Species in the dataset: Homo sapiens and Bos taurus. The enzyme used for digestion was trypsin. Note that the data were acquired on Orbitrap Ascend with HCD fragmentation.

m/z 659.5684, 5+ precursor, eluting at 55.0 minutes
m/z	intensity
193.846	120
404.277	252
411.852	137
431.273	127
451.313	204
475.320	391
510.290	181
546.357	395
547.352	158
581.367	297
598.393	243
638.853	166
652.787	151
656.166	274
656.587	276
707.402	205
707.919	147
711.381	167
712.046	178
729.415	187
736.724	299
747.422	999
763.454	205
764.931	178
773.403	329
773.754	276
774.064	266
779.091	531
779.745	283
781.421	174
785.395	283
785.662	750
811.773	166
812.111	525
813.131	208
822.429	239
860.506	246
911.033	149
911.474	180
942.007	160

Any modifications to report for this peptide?
Yes. Present: a TMTpro tag on the N-terminus, a TMTpro tag on K10, a TMTpro tag on K15 and a TMTpro tag on K18.

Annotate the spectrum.
451.313 (y1), 598.393 (y2), 729.415 (y3), 581.367 (y4(2+)), 707.402 (y6(2+)), 764.931 (y7(2+)), 510.290 (y7(3+)), 822.429 (y8(2+)), 779.091 (y11(3+)), 812.111 (y12(3+)), 404.277 (b1), 475.320 (b2), 546.357 (b3), 747.422 (b5), 860.506 (b6), 656.166 (prec-17(5+))

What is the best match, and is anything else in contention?
[+304.2071]-VAASNIVQMK[+304.2071]DDHDK[+304.2071]MFK[+304.2071]
Certainty: 99%
Lower-ranked matches: nothing close

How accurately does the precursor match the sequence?
Theoretical m/z 659.5756; mass error -11.0 ppm.

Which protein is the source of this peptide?
Proteasome subunit beta type-2 (PSMB2, P49721, Homo sapiens), residues 20 to 37; the same sequence is also encoded elsewhere (other genes: 1).

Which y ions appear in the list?
y1, y2, y3, y4, y6, y7, y8, y11 and y12.

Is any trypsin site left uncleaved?
2 missed: after K10 and K15.